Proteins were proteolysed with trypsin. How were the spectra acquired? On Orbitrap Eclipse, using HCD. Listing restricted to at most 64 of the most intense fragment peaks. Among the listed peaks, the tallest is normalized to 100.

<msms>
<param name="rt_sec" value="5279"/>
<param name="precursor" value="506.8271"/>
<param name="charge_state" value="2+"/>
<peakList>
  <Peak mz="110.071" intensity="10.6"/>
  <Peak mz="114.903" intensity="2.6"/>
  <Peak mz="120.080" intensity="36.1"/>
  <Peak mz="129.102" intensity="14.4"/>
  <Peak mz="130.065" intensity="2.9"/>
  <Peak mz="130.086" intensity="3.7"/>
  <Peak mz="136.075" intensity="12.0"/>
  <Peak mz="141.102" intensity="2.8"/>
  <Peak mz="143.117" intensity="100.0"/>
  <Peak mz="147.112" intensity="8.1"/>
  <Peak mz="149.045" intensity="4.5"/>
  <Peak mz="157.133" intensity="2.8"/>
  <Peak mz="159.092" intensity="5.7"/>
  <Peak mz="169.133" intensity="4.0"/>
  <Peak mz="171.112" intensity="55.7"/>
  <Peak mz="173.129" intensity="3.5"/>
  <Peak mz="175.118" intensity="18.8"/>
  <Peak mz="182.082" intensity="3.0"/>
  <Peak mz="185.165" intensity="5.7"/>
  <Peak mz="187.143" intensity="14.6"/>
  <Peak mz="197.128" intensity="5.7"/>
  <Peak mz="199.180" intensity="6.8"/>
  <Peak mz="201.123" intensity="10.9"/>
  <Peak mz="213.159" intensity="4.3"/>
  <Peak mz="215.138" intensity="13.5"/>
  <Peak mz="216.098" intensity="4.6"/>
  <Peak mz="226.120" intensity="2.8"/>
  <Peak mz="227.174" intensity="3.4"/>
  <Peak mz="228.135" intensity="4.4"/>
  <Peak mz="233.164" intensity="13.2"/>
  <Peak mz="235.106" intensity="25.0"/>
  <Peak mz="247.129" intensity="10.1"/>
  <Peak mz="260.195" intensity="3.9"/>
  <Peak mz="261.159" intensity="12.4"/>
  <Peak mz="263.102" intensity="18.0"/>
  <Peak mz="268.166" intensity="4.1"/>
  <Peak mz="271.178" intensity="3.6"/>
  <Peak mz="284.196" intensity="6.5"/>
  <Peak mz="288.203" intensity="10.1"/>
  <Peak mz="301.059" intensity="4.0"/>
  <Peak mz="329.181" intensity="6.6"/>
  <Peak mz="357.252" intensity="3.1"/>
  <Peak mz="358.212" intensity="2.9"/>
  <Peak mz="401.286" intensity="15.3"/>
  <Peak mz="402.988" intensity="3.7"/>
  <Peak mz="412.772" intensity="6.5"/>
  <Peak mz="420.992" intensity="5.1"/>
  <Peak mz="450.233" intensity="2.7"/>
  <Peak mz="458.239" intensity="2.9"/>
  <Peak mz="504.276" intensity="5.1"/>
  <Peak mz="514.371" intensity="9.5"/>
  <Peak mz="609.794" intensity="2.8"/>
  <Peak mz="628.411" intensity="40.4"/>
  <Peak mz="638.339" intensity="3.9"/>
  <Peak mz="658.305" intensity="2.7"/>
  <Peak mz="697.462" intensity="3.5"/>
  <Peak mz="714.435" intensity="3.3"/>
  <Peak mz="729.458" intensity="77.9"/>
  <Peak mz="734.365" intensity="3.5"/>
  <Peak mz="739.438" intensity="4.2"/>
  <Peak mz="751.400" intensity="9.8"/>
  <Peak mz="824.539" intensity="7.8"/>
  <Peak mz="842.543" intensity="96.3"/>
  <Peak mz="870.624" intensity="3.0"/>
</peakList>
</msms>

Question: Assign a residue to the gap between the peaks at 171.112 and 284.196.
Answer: Between the peaks lies a gap of 113.084, matching leucine or isoleucine (L/I), for which the residue mass is 113.084.

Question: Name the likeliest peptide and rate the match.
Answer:
1. AVLTNILLR (near certain, 99%)

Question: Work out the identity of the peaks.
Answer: a2 (143.12), b2 (171.11), y1 (175.12), VL-CO internal (185.17), LT-CO internal (187.14), LT-H2O internal (197.13), IL-CO internal (199.18), VL internal (213.16), LT internal (215.14), TN internal (216.10), IL internal (227.17), NI internal (228.14), y2-NH3 (271.18), b3 (284.20), y2 (288.20), LTN internal (329.18), y3 (401.29), y7-H2O(2+) (412.77), y4 (514.37), y5 (628.41), y6 (729.46), y7-H2O (824.54), y7 (842.54)

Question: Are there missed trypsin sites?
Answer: It has none.

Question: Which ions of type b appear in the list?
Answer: b2 and b3.